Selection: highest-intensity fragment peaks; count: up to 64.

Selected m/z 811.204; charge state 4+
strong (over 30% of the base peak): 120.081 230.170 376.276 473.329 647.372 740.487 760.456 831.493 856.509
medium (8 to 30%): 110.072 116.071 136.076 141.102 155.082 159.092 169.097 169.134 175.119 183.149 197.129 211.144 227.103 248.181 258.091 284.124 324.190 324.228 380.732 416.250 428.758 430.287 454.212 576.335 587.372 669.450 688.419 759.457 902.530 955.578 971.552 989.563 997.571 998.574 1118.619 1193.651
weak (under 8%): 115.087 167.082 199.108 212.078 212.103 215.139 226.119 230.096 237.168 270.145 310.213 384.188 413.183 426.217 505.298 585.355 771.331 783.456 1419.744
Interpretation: [TMT6plex]-FQAALAASFGPEWAATDPLLVPATNPK[TMT6plex]
Conf.: probable
Share of listed intensity explained: 75%
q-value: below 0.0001
Identified fragments: 376.276 y1, 473.329 y2, 237.168 y2^2, 587.372 y3, 688.419 y4, 759.457 y5, 856.509 y6, 428.758 y6^2, 955.578 y7, 783.456 y13^2, 505.298 b2, 576.335 b3, 647.372 b4, 760.456 b5, 831.493 b6, 902.530 b7, 989.563 b8, 1193.651 b10, 1419.744 b12, 971.552 b8-H2O, 1118.619 b9-H2O, 141.102 int PA-CO, 155.082 int GP, 169.097 int PA, 169.134 int VP-CO, 183.149 int PL-CO, 197.129 int VP, 199.108 int PE-CO, 211.144 int PL, 212.103 int NP, 227.103 int PE, 270.145 int PAT, 284.124 int GPE, 310.213 int LVP, 324.228 int PLL, 384.188 int PATN, 413.183 int PEW, 120.081 imm. F, 159.092 imm. W, 230.170 whole tag

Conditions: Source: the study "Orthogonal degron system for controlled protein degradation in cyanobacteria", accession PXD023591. Species: Synechococcus elongatus PCC 7942 = FACHB-805. Acetone precipitation, TFE-assisted reduction/alkylation, trypsin/LysC digestion, C18 StageTip cleanup, TMT labelling and pooling; nanoLC C18 125-min gradient on Q Exactive HF-X, top-15 HCD DDA. The sample: strain: PCC 7942; method: TMT labelling, nanoLC-MS/MS Q Exactive HF-X, HCD DDA; mixed conditions: uninduced, 2 h induced, 4 h induced degron system (3 replicates each). Digestion of the proteins employed trypsin.